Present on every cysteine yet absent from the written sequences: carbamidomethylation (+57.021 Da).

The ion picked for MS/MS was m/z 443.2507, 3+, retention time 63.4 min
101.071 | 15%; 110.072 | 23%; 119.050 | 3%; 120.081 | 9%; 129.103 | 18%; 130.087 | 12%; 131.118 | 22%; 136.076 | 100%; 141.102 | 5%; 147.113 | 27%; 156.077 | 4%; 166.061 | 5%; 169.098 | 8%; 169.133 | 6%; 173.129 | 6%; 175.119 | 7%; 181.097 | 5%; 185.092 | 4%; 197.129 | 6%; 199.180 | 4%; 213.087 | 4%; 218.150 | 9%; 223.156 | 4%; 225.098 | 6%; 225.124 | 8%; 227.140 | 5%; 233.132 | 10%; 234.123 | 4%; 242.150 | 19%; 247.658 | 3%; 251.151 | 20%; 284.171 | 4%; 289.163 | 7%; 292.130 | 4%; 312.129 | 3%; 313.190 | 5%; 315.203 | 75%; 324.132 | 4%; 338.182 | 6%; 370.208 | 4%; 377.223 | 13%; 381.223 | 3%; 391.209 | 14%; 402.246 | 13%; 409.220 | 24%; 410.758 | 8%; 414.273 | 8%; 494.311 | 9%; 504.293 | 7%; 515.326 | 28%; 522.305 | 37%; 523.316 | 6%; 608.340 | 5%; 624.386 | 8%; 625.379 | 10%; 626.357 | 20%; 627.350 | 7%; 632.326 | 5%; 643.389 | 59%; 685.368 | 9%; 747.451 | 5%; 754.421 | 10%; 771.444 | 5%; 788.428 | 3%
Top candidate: LHSAIYQTVPAK (99%)
Mods: none
Error: +0.5 ppm
Explained intensity: 60%
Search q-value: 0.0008
From protein: Ubiquitin carboxyl-terminal hydrolase (USP20, A0A8V1AGM6)
Residues: 474-485
Observed mass: 1326.730 Da
Order not shown by the fragments: L1-H2, Q7-T8
Ions assigned:
mz,ion
147.113,y1
218.150,y2
315.203,y3
414.273,y4
251.151,b2
338.182,b3
409.220,b4
522.305,b5
685.368,b6
129.103,y1-H2O
130.087,y1-NH3
626.357,y6-NH3
313.190,y6-H2O^2
788.428,y7-H2O
391.209,b4-H2O
504.293,b5-H2O
223.156,a2
381.223,a4
494.311,a5
141.102,internal-PA-CO
169.098,internal-PA
169.133,internal-VP-CO
197.129,internal-VP
225.098,internal-HS
292.130,internal-YQ
101.071,immonium Q
110.072,immonium H
136.076,immonium Y

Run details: Conditions of this sample: organism: Gallus gallus; fraction: high-pH fraction 7. Protein cleavage by trypsin. Instrument: Q Exactive (fragmentation by HCD).